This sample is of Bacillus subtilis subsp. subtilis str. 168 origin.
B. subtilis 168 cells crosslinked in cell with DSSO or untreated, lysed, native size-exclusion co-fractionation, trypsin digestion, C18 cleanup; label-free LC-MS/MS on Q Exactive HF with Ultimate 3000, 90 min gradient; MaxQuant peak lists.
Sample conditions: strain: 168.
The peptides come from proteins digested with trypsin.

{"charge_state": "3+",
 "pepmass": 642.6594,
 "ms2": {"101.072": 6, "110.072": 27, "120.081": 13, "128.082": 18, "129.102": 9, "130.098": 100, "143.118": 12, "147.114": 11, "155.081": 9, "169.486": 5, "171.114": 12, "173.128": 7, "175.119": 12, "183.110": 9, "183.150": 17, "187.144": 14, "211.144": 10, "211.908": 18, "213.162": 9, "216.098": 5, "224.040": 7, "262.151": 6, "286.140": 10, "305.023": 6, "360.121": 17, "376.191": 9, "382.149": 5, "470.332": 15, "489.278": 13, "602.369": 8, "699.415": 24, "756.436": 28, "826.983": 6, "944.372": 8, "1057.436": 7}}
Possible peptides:
#1 VGDPM(+15.99)DPDTIIGPLINSR, probability 0.99
Chemical formula: C82H136N22O29S; Explained intensity: 28%; Bonds covered: 9 of 17; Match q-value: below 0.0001; Source protein: Benzaldehyde dehydrogenase YfmT (yfmT, O06478); Species: Bacillus subtilis; Observed mass: 1924.956 Da
Peak annotations: a2 (129.102), y1 (175.119), y2 (262.151), int(DPM(+15.99)) (360.121), y3 (376.191), y4 (489.278), y5 (602.369), y6 (699.415), y7 (756.436), b9 (944.372), b10 (1057.436)